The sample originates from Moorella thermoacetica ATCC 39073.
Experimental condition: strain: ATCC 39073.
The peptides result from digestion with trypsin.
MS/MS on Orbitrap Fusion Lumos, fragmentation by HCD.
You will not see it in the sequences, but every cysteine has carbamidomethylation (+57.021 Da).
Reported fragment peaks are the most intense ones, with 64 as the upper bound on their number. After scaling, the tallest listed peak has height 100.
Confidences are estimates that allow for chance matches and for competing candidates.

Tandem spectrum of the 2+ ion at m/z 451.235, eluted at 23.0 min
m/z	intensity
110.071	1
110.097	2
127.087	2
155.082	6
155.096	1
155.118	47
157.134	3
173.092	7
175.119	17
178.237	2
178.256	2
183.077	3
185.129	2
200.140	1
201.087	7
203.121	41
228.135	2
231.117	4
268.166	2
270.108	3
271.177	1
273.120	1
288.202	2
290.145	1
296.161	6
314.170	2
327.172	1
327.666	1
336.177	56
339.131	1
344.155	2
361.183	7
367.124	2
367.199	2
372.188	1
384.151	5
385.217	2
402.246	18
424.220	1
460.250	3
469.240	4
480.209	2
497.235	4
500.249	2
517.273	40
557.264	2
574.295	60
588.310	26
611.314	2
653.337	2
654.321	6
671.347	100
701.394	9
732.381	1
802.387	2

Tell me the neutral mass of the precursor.
The value is 900.455 Da, the product of (m/z − 1.00728) and 2.

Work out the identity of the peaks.
127.087 int. PG-CO | 155.082 int. PG | 175.119 y1 | 200.140 int. NI-CO | 203.121 a2 | 228.135 int. NI | 231.117 b2 | 270.108 int. PGD | 271.177 y2-NH3 | 288.202 y2 | 327.172 y6-H2O++ | 327.666 y6-NH3++ | 336.177 y6++ | 384.151 int. PGDN | 385.217 y3-NH3 | 402.246 y3 | 497.235 int. PGDNI | 500.249 y4-NH3 | 517.273 y4 | 557.264 y5-NH3 | 574.295 y5 | 653.337 y6-H2O | 654.321 y6-NH3 | 671.347 y6 | 802.387 y7

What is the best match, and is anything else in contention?
VMPGDNIR 0.90

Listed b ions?
b2.

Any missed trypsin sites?
No missed sites.